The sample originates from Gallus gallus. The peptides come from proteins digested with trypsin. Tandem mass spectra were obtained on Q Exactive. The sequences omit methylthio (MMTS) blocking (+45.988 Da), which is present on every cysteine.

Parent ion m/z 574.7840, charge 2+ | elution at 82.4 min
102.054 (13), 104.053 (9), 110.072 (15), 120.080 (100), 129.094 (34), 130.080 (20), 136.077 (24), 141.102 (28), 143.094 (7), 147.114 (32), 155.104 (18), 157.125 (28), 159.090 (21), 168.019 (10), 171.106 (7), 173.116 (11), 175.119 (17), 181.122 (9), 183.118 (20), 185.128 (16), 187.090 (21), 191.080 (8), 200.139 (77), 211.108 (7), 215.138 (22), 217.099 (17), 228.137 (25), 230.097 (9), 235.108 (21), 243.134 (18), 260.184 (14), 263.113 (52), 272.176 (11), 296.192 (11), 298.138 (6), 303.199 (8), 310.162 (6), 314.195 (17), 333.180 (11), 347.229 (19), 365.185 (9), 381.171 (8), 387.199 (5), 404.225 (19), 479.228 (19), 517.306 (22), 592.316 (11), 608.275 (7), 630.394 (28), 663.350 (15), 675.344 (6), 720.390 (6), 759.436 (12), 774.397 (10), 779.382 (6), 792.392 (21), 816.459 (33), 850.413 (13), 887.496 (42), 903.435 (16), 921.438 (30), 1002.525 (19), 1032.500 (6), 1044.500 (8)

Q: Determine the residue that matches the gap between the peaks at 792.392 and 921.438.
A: The gap comes to 129.046. The residue that fits is glutamate (E), residue mass 129.043.

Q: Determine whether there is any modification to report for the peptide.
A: None.

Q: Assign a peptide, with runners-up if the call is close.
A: NLEEAINSMK - high

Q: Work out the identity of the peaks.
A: {"200.139": "a2", "147.114": "y1", "921.438": "y8", "228.137": "b2", "792.392": "y7", "479.228": "y4", "903.435": "y8-H2O", "663.350": "y6", "102.054": "immonium E", "592.316": "y5", "774.397": "y7-H2O", "365.185": "y3", "104.053": "immonium M", "211.108": "b2-NH3"}
Further peaks fit a co-eluting peptide: FDAGELITQR, 2+, precursor 575.30. Ions: y1 175.119, y3 404.225, y5 630.394, y6 759.436, y7 816.459, y8 887.496, y9 1002.525